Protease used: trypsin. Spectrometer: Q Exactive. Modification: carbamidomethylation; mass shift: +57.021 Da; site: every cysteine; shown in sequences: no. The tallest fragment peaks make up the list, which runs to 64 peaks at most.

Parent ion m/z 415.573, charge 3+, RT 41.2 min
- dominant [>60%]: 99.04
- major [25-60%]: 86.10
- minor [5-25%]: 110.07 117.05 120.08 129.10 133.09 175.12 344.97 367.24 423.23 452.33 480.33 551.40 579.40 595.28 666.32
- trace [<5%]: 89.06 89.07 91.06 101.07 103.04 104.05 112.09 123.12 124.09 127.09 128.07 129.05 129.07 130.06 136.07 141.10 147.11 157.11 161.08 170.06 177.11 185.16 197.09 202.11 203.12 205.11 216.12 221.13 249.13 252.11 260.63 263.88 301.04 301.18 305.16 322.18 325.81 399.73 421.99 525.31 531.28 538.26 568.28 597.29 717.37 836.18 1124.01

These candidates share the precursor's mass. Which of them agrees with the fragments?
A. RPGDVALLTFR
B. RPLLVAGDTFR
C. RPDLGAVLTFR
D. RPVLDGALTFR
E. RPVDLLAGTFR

Choose B, RPLLVAGDTFR.

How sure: 99%
Matched peaks: immonium L/I 86.10 | immonium R-NH3 112.09 | immonium F 120.08 | y1-H2O 157.11 | y1 175.12 | y4-H2O++ 260.63 | y2-NH3 305.16 | y2 322.18 | b3 367.24 | y3 423.23 | a4 452.33 | b4 480.33 | y4 538.26 | a5 551.40 | b5 579.40 | y5 595.28 | y6 666.32